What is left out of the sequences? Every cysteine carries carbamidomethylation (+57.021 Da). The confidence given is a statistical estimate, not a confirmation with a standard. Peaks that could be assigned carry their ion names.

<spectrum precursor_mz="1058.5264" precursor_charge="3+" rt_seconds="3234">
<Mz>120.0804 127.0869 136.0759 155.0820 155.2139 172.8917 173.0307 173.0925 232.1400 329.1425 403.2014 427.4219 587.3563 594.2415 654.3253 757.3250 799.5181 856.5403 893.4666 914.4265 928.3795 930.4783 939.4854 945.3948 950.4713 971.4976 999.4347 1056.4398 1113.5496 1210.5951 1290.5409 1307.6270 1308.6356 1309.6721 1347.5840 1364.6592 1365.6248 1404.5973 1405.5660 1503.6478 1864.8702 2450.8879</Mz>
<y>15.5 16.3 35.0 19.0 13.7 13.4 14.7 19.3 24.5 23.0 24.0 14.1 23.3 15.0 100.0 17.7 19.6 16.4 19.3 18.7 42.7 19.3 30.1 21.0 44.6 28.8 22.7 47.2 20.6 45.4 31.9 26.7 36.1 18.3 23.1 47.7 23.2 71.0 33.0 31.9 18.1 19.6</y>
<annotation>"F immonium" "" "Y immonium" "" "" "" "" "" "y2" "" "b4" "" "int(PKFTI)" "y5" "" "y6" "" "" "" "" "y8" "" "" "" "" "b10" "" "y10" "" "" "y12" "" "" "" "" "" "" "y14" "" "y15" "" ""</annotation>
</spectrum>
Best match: MVTAVANANVPKFTIIVGGSFGAGNYAMCGR (90%)
PTMs: only the fixed ones
Chemical formula: C139H221N39O40S3
Monoisotopic mass: 3172.5620 Da
Explained intensity: 35%
Bonds covered: 10 of 30
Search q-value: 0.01
From protein: Propionyl CoA carboxylase beta subunit (lpg1827, Q5ZUH1)
Position in protein: 397-427
Organism: Legionella pneumophila
Neutral mass: 3172.557 Da
Residues the ladder does not order: M1-A4, V5-V10, P11-I16, S20-F21, G22-A23, G24-N25, A27-C29, G30-R31

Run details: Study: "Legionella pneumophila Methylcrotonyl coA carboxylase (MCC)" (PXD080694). The study covers Legionella pneumophila subsp. pneumophila and Legionella pneumophila subsp. pneumophila str. Philadelphia 1. Endogenous methylcrotonyl-CoA carboxylase from Legionella pneumophila was purified by affinity chromatography and resolved by SDS-PAGE. Excised gel bands were analysed by mass spectrometry to confirm the protein components identified in the cryo-EM structure. Experimental condition: strain: Philadelphia 1 (ATCC 33152); extract: StrepXT affinity purification, SDS-PAGE gel band. The sample was digested using trypsin. Spectrometer: Orbitrap Exploris 240.